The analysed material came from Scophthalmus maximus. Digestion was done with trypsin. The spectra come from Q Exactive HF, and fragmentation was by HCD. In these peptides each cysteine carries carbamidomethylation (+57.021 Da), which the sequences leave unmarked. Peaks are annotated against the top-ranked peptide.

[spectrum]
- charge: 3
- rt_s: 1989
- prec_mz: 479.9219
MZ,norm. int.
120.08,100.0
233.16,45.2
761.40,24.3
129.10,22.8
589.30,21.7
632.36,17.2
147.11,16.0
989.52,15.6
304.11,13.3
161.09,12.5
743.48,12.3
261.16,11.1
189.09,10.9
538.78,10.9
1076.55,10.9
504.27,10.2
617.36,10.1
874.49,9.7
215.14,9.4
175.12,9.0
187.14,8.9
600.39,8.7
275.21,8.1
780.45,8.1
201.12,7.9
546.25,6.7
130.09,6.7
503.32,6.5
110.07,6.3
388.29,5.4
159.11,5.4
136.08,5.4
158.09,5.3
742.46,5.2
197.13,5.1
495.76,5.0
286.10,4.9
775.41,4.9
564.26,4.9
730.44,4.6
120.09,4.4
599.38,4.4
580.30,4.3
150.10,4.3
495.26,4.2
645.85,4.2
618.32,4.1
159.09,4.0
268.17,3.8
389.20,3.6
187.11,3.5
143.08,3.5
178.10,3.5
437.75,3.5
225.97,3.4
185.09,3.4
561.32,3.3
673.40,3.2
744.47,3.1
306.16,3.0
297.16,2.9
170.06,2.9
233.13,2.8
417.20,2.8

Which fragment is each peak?
147.11 y1, 275.21 y2, 388.29 y3, 503.32 y4, 632.36 y5, 761.40 y6, 874.49 y7, 437.75 y7++, 989.52 y8, 495.26 y8++, 1076.55 y9, 538.78 y9++, 589.30 y10++, 645.85 y11++, 261.16 b2, 564.26 b5, 129.10 y1-H2O, 130.09 y1-NH3, 580.30 y10-H2O++, 546.25 b5-H2O, 233.16 a2, 161.09 int TS-CO, 187.14 int LT-CO, 189.09 int TS, 197.13 int LT-H2O, 215.14 int LT, 286.10 int TSD-H2O, 304.11 int TSD, 417.20 int LTSD, 120.08 imm F, 495.76 y8++ 13C

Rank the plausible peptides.
FLTSDIEEDIKK
Match probability: 0.99
Alternative assignments: none

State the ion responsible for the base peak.
The identity of the m/z 120.08 peak is imm F: the immonium ion of phenylalanine.